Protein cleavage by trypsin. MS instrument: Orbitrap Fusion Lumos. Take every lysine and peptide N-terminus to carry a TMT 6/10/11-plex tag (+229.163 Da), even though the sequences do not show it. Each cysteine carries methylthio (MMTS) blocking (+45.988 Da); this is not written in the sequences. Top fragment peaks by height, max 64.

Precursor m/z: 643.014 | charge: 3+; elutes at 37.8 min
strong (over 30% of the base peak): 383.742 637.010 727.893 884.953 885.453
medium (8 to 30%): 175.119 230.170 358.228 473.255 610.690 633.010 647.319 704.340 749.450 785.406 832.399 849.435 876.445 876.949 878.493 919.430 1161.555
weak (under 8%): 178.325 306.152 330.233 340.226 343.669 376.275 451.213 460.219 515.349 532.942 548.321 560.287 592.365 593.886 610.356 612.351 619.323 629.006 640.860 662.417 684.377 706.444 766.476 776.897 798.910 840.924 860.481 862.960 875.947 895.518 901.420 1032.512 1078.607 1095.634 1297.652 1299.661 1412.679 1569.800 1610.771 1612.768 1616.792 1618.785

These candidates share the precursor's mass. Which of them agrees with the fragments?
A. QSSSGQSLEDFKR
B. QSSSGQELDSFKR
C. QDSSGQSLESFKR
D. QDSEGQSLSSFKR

Answer: C
A count of matched b and y ions gives 7 for A, 10 for B, 22 for C and 13 for D.

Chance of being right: 99%
Fragment annotation: 727.893: y11^2+, 637.010: p-H2O^3+, 383.742: y4^2+, 230.170: cleaved tag, 473.255: b2, 785.406: y12^2+, 832.399: b6, 919.430: b7, 175.119: y1, 749.450: y4-NH3, 1161.555: b9, 878.493: y5-NH3, 647.319: b4, 358.228: b1, 704.340: b5, 901.420: b7-H2O, 560.287: b3, 895.518: y5, 684.377: y10^2+, 1095.634: y7, 640.860: y9^2+, 766.476: y4, 515.349: y2-NH3, 548.321: y7^2+, 662.417: y3-NH3, 330.233: a1, 619.323: a4, 1032.512: b8, 1078.607: y7-NH3, 1569.800: y12, 592.365: internal SFK, 776.897: y12-NH3^2+, 612.351: y8^2+, 340.226: y3^2+